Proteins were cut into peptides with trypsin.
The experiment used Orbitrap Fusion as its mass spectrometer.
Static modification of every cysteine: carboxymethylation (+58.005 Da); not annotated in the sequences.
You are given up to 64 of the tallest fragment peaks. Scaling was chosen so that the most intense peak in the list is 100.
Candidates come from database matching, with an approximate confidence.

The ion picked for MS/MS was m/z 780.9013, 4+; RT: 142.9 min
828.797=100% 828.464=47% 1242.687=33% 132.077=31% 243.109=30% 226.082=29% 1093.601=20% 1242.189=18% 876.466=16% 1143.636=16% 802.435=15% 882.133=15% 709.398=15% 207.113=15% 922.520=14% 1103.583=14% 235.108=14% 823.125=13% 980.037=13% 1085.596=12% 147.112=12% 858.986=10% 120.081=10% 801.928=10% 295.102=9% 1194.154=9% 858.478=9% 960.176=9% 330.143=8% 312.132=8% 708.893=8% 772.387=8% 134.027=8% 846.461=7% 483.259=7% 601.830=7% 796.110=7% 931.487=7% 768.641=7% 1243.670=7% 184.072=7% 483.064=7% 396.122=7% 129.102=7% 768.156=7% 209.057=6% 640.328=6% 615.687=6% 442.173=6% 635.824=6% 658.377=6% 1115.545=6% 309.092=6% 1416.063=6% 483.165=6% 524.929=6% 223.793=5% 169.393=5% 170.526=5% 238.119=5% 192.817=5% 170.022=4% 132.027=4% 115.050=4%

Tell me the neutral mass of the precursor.
With 1.00728 as the proton mass, (m/z − 1.00728) × 4 = 3119.576 Da.

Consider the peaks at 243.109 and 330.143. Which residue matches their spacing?
The residue matching the gap of 87.034 is serine (S), residue mass 87.032.

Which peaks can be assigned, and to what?
147.112 → y(1)+
1103.583 → y(10)+
601.830 → y(11)++
658.377 → y(12)++
708.893 → y(13)++
801.928 → y(14)++
858.478 → y(15)++
922.520 → y(16)++
980.037 → y(17)++
1093.601 → y(19)++
796.110 → y(21)+++
1242.189 → y(22)++
828.464 → y(22)+++
882.133 → y(23)+++
960.176 → y(25)+++
243.109 → b(2)+
330.143 → b(3)+
129.102 → y(1)-H2O+
226.082 → b(2)-NH3+
312.132 → b(3)-H2O+
396.122 → int. SFC
640.328 → int. PTVNLD
120.081 → imm F
802.435 → y(14)++ iso1
828.797 → y(22)+++ iso1
858.986 → y(15)++ iso1
1242.687 → y(22)++ iso1

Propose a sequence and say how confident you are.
{"NQSFCPTVNLDKLWTLVSEQTRVNAAK": "very high"}